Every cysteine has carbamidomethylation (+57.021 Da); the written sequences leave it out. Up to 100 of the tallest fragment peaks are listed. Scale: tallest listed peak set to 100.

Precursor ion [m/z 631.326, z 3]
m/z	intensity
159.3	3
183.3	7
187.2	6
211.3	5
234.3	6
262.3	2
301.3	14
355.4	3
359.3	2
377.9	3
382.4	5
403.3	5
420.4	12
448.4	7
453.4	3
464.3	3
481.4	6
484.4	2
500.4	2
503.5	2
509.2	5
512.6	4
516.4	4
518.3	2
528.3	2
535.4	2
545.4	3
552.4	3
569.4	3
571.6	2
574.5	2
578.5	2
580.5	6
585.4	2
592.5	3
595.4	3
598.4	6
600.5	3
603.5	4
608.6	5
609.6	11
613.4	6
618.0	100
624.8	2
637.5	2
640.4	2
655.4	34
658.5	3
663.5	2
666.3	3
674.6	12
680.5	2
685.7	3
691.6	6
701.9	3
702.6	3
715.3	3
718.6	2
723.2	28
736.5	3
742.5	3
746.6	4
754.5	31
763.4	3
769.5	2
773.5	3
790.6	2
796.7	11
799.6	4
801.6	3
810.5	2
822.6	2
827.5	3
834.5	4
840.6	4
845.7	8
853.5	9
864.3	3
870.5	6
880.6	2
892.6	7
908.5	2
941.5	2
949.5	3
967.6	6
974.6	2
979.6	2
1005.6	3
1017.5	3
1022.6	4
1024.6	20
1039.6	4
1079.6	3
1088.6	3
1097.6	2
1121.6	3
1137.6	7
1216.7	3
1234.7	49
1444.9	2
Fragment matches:
  187.2 b2
  301.3 b3
  355.4 y3
  420.4 a4
  448.4 b4
  528.3 b5-17
  545.4 b5
  598.4 y6
  618.0 y13^2+
  640.4 b6-18
  655.4 y7
  658.5 b6
  674.6 y14^2+
  723.2 y15^2+
  736.5 y8-18
  754.5 y8
  769.5 b16^2+
  796.7 y16^2+
  853.5 y9 or y17^2+
  967.6 y10
  1024.6 y11
  1039.6 b10
  1137.6 y12
  1234.7 y13
  1444.9 y15
Leading candidate: GENFPIPLGNVVGGGEHAK - very high, 99%
Elemental formula: C84H130N24O26; Intensity explained: 59%; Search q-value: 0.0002; Measured neutral mass: 1890.956 Da; Residues the ladder does not order: G1-E2, G14-E16, H17-K19

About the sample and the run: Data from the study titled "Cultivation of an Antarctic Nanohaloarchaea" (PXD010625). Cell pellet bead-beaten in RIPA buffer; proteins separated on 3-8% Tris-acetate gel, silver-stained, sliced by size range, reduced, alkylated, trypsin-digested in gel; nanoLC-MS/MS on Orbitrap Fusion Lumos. Recorded for this sample: run type: fraction series; organism: Candidatus Nanohaloarchaeum antarcticus with Halorubrum lacusprofundi (enrichment co-culture); material: cells (whole cell protein extract); extract: SDS-PAGE gel slice, in-gel trypsin digest; fraction: gel slice 52-95 kDa. Cleaved with trypsin. Instrument = Orbitrap Fusion Lumos. The fragment scans are low resolution (about ±0.5 m/z).